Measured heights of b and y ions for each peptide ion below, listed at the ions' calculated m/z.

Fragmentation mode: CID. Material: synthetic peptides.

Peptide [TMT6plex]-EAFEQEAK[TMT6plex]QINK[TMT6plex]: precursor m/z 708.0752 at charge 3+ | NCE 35
359.21 27 b1
376.28 18 y1
430.25 22 b2
490.32 45 y2
544.86 27 y5^2
577.32 25 b3
580.38 100 y6^2
603.40 35 y3
644.90 9 y7^2
696.38 11 b8^2
708.93 4 y8^2
731.46 31 y4
760.41 85 b9^2
773.45 16 y9^2
816.95 58 b10^2
834.42 15 b5
846.99 22 y10^2
882.51 45 y11^2
963.46 33 b6
1034.50 13 b7
1088.72 4 y5
1159.76 4 y6
1391.76 4 b8

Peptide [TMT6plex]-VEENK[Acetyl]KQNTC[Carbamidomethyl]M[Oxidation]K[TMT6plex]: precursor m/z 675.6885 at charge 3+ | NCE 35
262.16 2 y2^2
342.17 16 y3^2
376.28 47 y1
392.70 15 y4^2
436.24 7 b5^2
449.72 17 y5^2
458.28 2 b2
500.29 59 b6^2
513.75 19 y6^2
523.31 47 y2
564.32 86 b7^2
577.80 11 y7^2
587.32 9 b3
621.34 100 b8^2
662.85 39 y8^2
683.34 59 y3
701.37 2 b4
751.88 7 b10^2
784.39 60 y4
848.91 4 y11^2
871.47 19 b5
898.43 81 y5
999.57 27 b6
1026.49 21 y6
1127.63 21 b7
1154.59 2 y7
1241.67 6 b8
1324.69 1 y8
1342.72 3 b9

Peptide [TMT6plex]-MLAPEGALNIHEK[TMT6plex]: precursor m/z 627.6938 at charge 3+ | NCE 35
321.69 56 y3^2
361.21 8 b1
376.28 52 y1
378.23 10 y4^2
435.26 22 y5^2
474.29 10 b2
491.80 16 y6^2
505.32 81 y2
527.32 4 y7^2
545.33 38 b3
555.83 18 y8^2
620.35 31 y9^2
642.38 100 b4
668.87 25 y10^2
688.88 56 b11^2
704.39 10 y11^2
753.40 41 b12^2
755.46 17 y4
760.94 10 y12^2
771.43 18 b5
828.45 13 b6
869.50 19 y5
899.49 53 b7
982.59 3 y6
1012.57 16 b8
1126.61 21 b9
1239.70 22 b10
1336.74 1 y10

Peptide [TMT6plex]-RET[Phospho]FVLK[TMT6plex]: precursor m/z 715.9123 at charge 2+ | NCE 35
376.28 33 y1
386.27 10 b1
422.20 2 b4^2
471.74 2 b5^2
489.36 42 y2
515.31 19 b2
523.28 3 y6^2
528.28 6 b6^2
588.43 27 y3
696.33 12 b3
735.50 100 y4
843.40 6 b4
916.51 7 y5
942.46 28 b5
1045.55 3 y6
1055.55 14 b6

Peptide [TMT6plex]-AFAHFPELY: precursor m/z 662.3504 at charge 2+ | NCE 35
295.17 4 y2
301.21 1 b1
328.69 8 b4^2
402.22 14 b5^2
448.28 3 b2
450.75 2 b6^2
515.27 80 b7^2
519.31 11 b3
521.26 50 y4
571.81 100 b8^2
656.37 12 b4
668.33 4 y5
803.44 96 b5
805.39 3 y6
1029.54 1 b7

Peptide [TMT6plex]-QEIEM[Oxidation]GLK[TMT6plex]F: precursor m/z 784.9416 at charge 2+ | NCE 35
358.23 29 b1
487.27 62 b2
523.34 32 y2
600.36 35 b3
636.43 9 y3
693.45 37 y4
702.40 100 b8^2
729.40 60 b4
840.49 24 y5
876.43 11 b5
933.45 6 b6
969.53 22 y6
1046.54 21 b7
1082.61 28 y7
1211.65 18 y8

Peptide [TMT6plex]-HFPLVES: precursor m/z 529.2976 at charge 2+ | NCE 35
235.09 5 y2
334.16 3 y3
362.72 38 b4^2
367.23 6 b1
412.26 49 b5^2
447.24 3 y4
476.78 100 b6^2
514.30 56 b2
544.30 10 y5
611.35 2 b3
691.37 4 y6
724.43 18 b4
823.50 39 b5